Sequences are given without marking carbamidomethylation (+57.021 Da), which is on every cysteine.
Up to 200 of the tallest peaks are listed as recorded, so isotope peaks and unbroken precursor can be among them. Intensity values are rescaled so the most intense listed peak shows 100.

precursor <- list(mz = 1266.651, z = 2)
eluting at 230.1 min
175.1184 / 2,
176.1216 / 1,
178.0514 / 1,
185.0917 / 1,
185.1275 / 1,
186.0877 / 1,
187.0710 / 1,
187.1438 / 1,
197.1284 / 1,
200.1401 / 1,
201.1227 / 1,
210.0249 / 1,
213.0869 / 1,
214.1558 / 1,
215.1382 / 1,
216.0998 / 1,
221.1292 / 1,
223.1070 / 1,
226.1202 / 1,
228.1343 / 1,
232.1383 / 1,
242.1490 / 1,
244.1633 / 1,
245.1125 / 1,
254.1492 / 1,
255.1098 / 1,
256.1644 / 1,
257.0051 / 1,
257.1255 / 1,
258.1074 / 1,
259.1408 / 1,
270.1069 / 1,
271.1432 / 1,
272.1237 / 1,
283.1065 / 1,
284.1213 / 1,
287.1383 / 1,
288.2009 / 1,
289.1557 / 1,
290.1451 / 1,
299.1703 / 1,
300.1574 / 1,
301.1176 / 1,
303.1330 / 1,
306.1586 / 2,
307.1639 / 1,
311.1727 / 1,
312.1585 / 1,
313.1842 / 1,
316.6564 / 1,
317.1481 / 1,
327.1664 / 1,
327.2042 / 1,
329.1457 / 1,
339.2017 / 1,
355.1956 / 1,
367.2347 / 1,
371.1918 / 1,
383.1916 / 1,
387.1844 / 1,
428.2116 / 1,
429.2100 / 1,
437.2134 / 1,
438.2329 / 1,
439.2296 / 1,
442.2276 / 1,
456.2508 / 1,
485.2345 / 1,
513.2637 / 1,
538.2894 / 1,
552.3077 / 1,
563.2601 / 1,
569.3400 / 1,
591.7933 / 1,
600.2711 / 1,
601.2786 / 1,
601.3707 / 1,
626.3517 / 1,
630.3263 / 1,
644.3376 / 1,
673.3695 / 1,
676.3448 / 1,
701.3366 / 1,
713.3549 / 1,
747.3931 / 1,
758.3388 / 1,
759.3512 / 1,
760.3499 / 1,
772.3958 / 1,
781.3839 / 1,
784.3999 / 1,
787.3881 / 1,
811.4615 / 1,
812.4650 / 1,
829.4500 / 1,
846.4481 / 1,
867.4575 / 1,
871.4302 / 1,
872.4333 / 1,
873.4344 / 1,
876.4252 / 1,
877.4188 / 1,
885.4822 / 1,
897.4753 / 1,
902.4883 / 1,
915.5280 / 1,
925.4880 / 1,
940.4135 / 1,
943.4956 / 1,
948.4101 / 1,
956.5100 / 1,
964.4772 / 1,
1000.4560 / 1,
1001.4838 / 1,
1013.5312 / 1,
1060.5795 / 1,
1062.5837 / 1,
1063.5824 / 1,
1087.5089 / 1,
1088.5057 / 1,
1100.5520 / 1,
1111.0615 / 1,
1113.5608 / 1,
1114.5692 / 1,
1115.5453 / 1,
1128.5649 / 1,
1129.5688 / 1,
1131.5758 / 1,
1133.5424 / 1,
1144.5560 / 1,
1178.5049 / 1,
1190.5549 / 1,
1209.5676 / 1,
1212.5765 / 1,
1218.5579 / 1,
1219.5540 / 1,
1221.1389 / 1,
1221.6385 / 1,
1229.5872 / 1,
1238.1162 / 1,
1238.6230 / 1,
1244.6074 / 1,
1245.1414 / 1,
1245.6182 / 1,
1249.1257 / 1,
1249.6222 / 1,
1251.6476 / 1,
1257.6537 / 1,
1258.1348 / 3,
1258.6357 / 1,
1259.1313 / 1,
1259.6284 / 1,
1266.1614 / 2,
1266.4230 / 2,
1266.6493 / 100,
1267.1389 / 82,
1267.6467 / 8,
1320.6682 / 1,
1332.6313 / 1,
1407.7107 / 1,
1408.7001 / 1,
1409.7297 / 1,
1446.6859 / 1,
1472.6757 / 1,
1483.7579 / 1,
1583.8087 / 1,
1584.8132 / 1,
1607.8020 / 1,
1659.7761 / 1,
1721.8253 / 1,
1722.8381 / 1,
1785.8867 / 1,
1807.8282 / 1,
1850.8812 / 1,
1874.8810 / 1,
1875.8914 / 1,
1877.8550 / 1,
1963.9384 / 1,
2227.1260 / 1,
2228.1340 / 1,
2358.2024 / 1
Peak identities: y(1) = 175.1184, y(2) = 306.1586, y(4) = 563.2601, y(5) = 676.3448, y(6) = 747.3931, y(7) = 846.4481, y(9) = 1060.5795, y(15) = 1607.8020, y(16) = 1721.8253, y(17) = 1850.8812, y(18) = 1963.9384, y(22)++ = 1238.1162, b(4) = 456.2508, b(5) = 569.3400, b(7) = 811.4615, b(13)++ = 701.3366, b(15)++ = 787.3881, b(17) = 1785.8867, b(21) = 2227.1260, b(22) = 2358.2024, b(4)-NH3 = 439.2296, b(5)-NH3 = 552.3077, precursor-H2O++ = 1257.6537, precursor-NH3++ = 1258.1348, precursor++ = 1266.6493, int. AIQ = 313.1842, int. IQE = 371.1918, int. IENA = 428.2116, int. AIQE = 442.2276, y(1) iso1 = 176.1216, y(2) iso1 = 307.1639, b(7) iso1 = 812.4650, y(22)++ iso1 = 1238.6230, precursor-NH3++ iso1 = 1258.6357, precursor-NH3++ iso2 = 1259.1313, precursor-NH3++ iso3 = 1259.6284, y(16) iso1 = 1722.8381, b(21) iso1 = 2228.1340
ID: GLREIIENACSSAATIVAIQEMR (confidence 99%)
Modified residues: only the fixed ones | Theoretical neutral mass: 2531.2836 Da | Measured neutral mass: 2531.287 Da

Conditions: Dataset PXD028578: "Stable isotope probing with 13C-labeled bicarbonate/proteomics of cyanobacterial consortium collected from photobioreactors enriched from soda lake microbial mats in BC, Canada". The specimen is from Phormidium sp. OSCR. Recorded for this sample: material: cell pellet; treatment: 13C-bicarbonate (2% 13C); setting: stirred photobioreactor, 16:8 h light:dark. The digesting enzyme was trypsin. Data were collected with HCD fragmentation on Q Exactive.